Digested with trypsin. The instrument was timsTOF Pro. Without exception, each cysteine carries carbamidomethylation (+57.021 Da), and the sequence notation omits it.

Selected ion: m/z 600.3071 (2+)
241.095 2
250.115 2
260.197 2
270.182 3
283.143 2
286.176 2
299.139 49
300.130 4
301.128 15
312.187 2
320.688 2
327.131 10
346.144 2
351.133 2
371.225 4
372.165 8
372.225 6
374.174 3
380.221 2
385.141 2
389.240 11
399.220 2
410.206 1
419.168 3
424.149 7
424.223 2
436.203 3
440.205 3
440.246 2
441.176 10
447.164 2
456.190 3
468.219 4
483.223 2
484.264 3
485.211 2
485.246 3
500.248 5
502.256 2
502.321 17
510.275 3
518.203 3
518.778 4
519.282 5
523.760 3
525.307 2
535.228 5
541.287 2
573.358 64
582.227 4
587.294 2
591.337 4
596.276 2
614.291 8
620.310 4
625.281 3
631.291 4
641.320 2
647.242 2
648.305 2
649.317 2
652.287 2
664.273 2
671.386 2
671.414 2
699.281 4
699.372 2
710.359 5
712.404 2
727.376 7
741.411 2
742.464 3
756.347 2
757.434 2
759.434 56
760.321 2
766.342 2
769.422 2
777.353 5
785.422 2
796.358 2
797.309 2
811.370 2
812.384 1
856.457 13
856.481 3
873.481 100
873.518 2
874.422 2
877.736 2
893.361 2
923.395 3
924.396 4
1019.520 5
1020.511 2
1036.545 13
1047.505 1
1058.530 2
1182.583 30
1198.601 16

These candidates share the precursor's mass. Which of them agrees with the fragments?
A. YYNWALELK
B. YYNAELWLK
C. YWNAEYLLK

A, peptide YYNWALELK.

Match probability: 0.99
Annotation: y2 = 260.197 | a2 = 299.139 | internal-NW = 301.128 | b2 = 327.131 | y3-H2O = 371.225 | internal-NWA = 372.165 | y6++ = 380.221 | y3 = 389.240 | b3-NH3 = 424.149 | b3 = 441.176 | internal-NWAL = 485.246 | internal-WALE = 500.248 | y4 = 502.321 | y8++ = 518.778 | y8++ iso1 = 519.282 | internal-YNWA = 535.228 | y5 = 573.358 | y6 = 759.434 | b6 = 811.370 | y7-NH3 = 856.457 | y7 = 873.481 | b7-NH3 = 923.395 | y8-NH3 = 1019.520 | y8 = 1036.545